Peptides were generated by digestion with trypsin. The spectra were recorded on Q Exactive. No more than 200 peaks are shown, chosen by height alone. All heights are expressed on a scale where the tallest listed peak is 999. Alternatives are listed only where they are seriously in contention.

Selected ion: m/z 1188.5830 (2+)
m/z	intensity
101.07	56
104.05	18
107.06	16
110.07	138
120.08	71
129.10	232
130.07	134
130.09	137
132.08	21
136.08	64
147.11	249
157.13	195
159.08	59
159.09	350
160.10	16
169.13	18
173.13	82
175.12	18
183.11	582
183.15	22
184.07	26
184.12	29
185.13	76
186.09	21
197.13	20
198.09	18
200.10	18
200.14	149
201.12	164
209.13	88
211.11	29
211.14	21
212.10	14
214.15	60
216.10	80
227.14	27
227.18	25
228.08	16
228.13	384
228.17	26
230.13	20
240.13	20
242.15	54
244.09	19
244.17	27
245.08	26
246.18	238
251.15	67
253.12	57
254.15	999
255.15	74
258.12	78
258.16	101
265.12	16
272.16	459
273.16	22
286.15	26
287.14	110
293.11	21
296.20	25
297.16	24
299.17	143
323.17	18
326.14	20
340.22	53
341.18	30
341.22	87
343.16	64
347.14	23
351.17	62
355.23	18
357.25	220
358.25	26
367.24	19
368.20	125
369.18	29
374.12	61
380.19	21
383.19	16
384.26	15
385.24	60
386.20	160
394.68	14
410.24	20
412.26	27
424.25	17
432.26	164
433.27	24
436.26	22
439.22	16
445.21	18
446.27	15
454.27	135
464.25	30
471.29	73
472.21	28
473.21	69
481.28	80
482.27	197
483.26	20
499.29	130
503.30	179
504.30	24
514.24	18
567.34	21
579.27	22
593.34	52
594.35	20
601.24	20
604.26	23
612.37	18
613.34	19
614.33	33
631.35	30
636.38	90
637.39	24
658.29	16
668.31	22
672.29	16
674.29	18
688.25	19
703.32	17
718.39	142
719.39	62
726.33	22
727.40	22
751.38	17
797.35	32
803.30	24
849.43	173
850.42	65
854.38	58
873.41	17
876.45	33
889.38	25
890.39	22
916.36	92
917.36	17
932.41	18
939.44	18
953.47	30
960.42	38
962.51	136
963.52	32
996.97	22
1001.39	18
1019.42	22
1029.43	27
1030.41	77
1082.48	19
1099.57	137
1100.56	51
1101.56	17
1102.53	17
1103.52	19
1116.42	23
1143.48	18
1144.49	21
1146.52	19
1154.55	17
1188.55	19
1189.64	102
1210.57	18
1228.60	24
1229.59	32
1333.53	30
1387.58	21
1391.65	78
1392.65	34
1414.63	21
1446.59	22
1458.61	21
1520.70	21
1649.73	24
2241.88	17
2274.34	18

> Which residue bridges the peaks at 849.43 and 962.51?
The spacing comes out at 113.08. That corresponds to leucine or isoleucine (L/I), residue mass 113.08.

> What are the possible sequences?
ISAINLDEEYEHLMSQAWVK
Probability correct: 0.99
Not ruled out: none

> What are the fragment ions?
101.07: immonium Q
104.05: immonium M
110.07: immonium H
129.10: y1-H2O
130.09: y1-NH3
136.08: immonium Y
147.11: y1
157.13: internal AI-CO
159.08: internal SA
159.09: immonium W
160.10: immonium W+i
173.13: a2
183.11: b2-H2O
184.12: b2-H2O+i
185.13: internal AI
198.09: internal SQ-H2O
200.10: internal QA
200.14: internal IN-CO
201.12: b2
216.10: internal SQ
228.13: internal IN
228.17: y2-H2O
230.13: internal AW-CO
244.17: a3
245.08: internal DE
246.18: y2
251.15: internal HL
254.15: b3-H2O
255.15: b3-H2O+i
258.12: internal AW
258.16: internal WV-CO
265.12: internal EY-CO
272.16: b3
273.16: b3+i
286.15: internal WV
287.14: internal SQA
293.11: internal EY
299.17: internal AIN
341.22: internal INL
343.16: internal NLD
347.14: internal MSQ
357.25: a4
358.25: a4+i
367.24: b4-H2O
374.12: internal DEE
380.19: internal EHL
385.24: b4
386.20: internal SAIN
412.26: internal AINL
432.26: y3
433.27: y3+i
471.29: a5
473.21: internal SQAW
481.28: b5-H2O
482.27: b5-NH3
499.29: b5
503.30: y4
504.30: y4+i
594.35: b6-H2O
612.37: b6
614.33: y5-NH3
631.35: y5
718.39: y6
727.40: b7
849.43: y7
850.42: y7+i
873.41: b15^2
939.44: y15^2
962.51: y8
963.52: y8+i
1099.57: y9
1228.60: y10
1391.65: y11
1392.65: y11+i
1414.63: b12
1520.70: y12
1649.73: y13

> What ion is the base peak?
Ion b3-H2O is the peak at m/z 254.15: the first 3 residues (ISA), charge 1+ after loss of water.

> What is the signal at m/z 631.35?
The identity of the m/z 631.35 peak is y5: the last 5 residues (QAWVK), charge 1+.

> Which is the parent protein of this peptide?
Protein arg-6, mitochondrial (arg-6, P54898), residues 265 to 284.

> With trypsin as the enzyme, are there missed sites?
No, none.